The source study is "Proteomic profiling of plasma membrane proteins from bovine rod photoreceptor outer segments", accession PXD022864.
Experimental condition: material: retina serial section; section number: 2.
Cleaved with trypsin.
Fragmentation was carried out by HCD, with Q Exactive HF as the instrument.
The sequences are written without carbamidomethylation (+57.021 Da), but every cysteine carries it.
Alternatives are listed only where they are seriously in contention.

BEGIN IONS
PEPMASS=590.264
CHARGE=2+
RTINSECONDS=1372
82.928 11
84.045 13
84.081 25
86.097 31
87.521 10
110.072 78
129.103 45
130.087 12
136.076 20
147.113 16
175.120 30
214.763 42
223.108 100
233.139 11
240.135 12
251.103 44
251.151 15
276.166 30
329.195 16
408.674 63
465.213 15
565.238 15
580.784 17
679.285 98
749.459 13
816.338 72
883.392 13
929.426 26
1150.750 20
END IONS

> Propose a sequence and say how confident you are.
1. SYLHNCETR (prob. 99%)

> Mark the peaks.
y1 at 175.120; y2 at 276.166; y4 at 565.238; y5 at 679.285; y6 at 816.338; y6++ at 408.674; y7 at 929.426; y7++ at 465.213; b2 at 251.103; a2 at 223.108; internal LH at 251.151; imm(E-H2O) at 84.045; imm(L/I) at 86.097; imm(H) at 110.072; imm(Y) at 136.076

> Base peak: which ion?
You are looking at a2 at m/z 223.108, which corresponds to the first 2 residues (SY), charge 1+, minus CO.

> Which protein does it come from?
Rod cGMP-specific 3',5'-cyclic phosphodiesterase subunit alpha (PDE6A, P11541, Bos taurus), residues 228 to 236; the same sequence is also encoded elsewhere (other genes: 3).